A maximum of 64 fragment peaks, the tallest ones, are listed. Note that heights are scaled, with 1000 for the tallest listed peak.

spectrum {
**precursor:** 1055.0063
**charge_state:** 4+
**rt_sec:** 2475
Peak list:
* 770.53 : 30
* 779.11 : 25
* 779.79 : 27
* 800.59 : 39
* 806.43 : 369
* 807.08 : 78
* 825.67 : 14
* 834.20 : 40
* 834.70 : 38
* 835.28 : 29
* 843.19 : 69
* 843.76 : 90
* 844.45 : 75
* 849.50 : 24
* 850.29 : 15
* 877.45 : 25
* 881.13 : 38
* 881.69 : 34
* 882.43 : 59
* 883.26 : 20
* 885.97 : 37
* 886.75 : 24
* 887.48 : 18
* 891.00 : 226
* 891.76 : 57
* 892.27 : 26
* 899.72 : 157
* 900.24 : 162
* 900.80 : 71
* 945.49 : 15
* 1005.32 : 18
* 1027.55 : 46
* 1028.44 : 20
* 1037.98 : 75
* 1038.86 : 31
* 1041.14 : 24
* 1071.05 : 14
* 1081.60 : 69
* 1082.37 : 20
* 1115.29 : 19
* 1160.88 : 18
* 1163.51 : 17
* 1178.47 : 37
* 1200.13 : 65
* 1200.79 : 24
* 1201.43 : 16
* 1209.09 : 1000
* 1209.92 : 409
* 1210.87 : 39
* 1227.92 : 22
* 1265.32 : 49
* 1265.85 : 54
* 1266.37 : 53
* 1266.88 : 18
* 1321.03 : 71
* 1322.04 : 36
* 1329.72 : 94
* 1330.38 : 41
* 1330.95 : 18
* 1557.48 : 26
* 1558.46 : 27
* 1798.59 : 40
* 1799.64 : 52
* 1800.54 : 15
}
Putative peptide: M[Oxidation]NVVTSALEASGLGPSHLDM[Oxidation]NYVLQQLANWQDAHYRR - about even, 60% or something else - about even, 40%
Peak annotations:
mz,ion
891.00,b18++
900.24,y14++
1329.72,b14-NH3
843.76,y13++

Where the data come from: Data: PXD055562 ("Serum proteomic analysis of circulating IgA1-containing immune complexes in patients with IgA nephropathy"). The sample was taken from Homo sapiens. The study asks which serum proteins travel with IgA1 in circulating immune complexes in IgA nephropathy. Serum IgA1 from patients and healthy controls was purified and separated by size exclusion chromatography into three molecular forms: immune complexes, polymeric IgA1 and monomeric IgA1. Each form was proteolytically digested and its proteome profiled by LC-MS. Peptides were generated by digestion with trypsin. The instrument in this experiment was LTQ Orbitrap Velos. Fragments were measured at unit resolution, so match them within 0.5 m/z.